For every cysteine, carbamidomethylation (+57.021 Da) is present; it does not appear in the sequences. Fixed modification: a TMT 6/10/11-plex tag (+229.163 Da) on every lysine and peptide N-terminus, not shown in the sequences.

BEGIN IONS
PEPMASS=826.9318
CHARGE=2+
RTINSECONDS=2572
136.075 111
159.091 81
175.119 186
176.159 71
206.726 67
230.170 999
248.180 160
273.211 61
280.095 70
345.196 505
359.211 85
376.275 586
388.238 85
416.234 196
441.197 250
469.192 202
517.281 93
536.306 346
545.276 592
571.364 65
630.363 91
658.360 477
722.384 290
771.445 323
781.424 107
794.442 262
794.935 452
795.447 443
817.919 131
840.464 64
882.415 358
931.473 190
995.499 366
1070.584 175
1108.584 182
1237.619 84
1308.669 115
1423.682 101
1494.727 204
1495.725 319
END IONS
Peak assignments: {"y1": 376.275, "y2": 536.306, "y3": 722.384, "y4": 882.415, "y5": 995.499, "y6": 1108.584, "y7": 1237.619, "y8": 1308.669, "b1": 345.196, "b2": 416.234, "b3": 545.276, "b4": 658.360, "b5": 771.445, "b6": 931.473, "a2": 388.238, "a3": 517.281, "a4": 630.363, "precursor-H2O++": 817.919, "imm(W)": 159.091, "cleaved tag": 230.170}
Possible sequences:
#1 DAEILCWCK (firm, 99%)
Molecular formula: C67[13C]8H119N15[15N]2O20S2; Share of listed intensity explained: 64%; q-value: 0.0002; Precursor neutral mass: 1651.849 Da; Order taken from the database: none

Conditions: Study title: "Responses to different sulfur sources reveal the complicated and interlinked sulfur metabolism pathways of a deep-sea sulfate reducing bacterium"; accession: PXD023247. Material from Oceanidesulfovibrio marinus was analysed. Conditions of this sample: run type: fraction series; strain: CS1; material: cells. The protein sample was treated with trypsin for digestion. Tandem mass spectra were obtained on Q Exactive Plus by means of HCD fragmentation.